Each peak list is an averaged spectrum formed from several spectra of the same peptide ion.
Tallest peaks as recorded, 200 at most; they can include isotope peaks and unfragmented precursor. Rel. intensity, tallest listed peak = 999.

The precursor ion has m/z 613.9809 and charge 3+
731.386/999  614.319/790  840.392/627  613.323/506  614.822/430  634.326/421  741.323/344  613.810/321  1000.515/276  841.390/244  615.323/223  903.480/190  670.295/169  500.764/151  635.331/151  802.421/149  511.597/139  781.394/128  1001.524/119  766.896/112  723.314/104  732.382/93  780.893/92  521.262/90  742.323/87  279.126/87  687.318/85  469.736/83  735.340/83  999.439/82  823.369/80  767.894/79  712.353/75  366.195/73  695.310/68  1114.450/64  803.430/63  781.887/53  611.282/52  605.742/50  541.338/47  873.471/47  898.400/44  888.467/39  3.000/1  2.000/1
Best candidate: MVHTNSAVPTAPPQHPR [90%]
Intensity explained: 53%
Marked peaks:
mz,ion
366.195,y6++
500.764,y9++
634.326,y5
635.331,y5 isotope
670.295,b6
723.314,b7-H2O
731.386,y6
732.382,y6 isotope
741.323,b7
742.323,b7 isotope
802.421,y7
803.430,y7 isotope
823.369,b8-NH3
840.392,b8
841.390,b8 isotope
903.480,y8
1000.515,y9
1001.524,y9 isotope

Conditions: Source species: Zea mays. These are CID spectra.